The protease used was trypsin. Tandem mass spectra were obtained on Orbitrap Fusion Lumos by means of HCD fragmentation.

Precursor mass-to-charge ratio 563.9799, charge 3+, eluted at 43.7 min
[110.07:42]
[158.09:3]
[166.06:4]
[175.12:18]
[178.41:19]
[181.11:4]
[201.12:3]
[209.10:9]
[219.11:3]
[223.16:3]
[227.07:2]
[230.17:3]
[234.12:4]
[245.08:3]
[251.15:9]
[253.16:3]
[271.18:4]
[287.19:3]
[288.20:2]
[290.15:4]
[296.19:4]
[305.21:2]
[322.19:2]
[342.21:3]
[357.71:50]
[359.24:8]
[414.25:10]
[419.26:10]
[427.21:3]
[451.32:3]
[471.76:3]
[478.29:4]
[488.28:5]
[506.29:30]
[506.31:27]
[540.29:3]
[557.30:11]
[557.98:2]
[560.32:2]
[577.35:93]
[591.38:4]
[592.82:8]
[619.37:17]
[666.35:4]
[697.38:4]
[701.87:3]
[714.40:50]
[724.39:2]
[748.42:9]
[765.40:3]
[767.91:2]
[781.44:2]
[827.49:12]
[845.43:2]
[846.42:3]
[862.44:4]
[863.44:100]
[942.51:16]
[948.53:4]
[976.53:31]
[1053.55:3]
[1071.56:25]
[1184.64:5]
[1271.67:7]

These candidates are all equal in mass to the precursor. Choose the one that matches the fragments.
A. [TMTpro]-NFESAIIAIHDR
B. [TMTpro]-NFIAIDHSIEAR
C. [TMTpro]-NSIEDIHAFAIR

C, peptide [TMTpro]-NSIEDIHAFAIR. Matches (b and y ions) = 6 for A, 4 for B and 23 for C.

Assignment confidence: confident, 99%
Fragment annotation: 110.07 immonium H, 158.09 y1-NH3, 175.12 y1, 181.11 int. HA-CO, 201.12 int. SI, 209.10 int. HA, 219.11 int. AF, 223.16 int. IH-CO, 227.07 int. ED-H2O, 245.08 int. ED, 251.15 int. IH, 271.18 y2-NH3, 288.20 y2, 290.15 int. AFA, 305.21 cleaved tag, 322.19 int. IHA, 342.21 y3-NH3, 357.71 y6²⁺, 359.24 y3, 414.25 y7²⁺, 419.26 b1, 427.21 int. HAFA, 471.76 y8²⁺, 478.29 a2, 488.28 b2-H2O, 506.29 b2, 506.31 y4, 557.30 b7²⁺, 557.98 precursor-H2O³⁺, 560.32 y5-NH3, 577.35 y5, 591.38 a3, 592.82 b8²⁺, 619.37 b3, 666.35 b9²⁺, 697.38 y6-NH3, 701.87 b10²⁺, 714.40 y6, 748.42 b4, 827.49 y7, 845.43 b5-H2O, 846.42 b5-NH3, 863.44 b5, 942.51 y8, 948.53 a6, 976.53 b6, 1053.55 y9-H2O, 1071.56 y9, 1271.67 y11